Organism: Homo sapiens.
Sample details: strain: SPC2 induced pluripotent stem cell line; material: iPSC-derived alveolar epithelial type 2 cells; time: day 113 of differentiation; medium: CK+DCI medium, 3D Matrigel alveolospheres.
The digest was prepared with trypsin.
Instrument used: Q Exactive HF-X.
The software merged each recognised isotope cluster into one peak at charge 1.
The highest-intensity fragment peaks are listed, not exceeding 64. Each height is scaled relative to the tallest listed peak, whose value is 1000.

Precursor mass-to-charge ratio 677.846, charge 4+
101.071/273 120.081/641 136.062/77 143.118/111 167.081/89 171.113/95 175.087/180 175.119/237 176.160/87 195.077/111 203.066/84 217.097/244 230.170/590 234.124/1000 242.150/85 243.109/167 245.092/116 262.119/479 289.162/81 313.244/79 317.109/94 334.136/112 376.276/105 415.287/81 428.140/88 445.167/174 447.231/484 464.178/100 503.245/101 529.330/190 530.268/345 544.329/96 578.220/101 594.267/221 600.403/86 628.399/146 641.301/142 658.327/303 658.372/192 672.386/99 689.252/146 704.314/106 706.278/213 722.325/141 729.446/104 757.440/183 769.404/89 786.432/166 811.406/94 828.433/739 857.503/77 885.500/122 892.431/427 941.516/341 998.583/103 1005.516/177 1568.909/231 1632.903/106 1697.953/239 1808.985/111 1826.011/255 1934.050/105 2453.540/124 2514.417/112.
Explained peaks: y1 +R = 175.119 | y2 +N = 289.162 | y4 +GT = 447.231 | y5 +M(+15.99) = 594.267 | y6 +Q = 722.325 | y8 +GL = 892.431 | y9 +I = 1005.516 | y13 = 1632.903 | b2 +NF = 262.119 | b4 +SD = 464.178 | b5 +N = 578.220 | b6 +Q = 706.278 | y5-CH4SO = 530.268 | y6-CH4SO = 658.327 | y6-H2O = 704.314 | y8-CH4SO = 828.433 | y9-CH4SO = 941.516 | y13-CH4SO = 1568.909 | y14-CH4SO = 1697.953 | y15-CH4SO = 1826.011 | b2-NH3 = 245.092 | b6-NH3 = 689.252 | a2 = 234.124 | internal-SDN = 317.109 | internal-SDNQ = 445.167 | internal-GK(+229.16)N = 529.330 | internal-EGK(+229.16) = 544.329 | internal-GK(+229.16)NV = 628.399 | internal-EGK(+229.16)N = 658.372 | internal-QEGK(+229.16) = 672.386 | imm(Q) = 101.071 | imm(F) = 120.081 | intact tag = 230.170
Hits:
1. NFSDNQLQEGK(+229.16)NVIGLQM(+15.99)GTNR (0.99)
Modified residues: a TMT 6/10/11-plex tag on K11 and oxidation on M18; Elemental formula: C110[13C]4H187N34[15N]O39S; Measured neutral mass: 2707.355 Da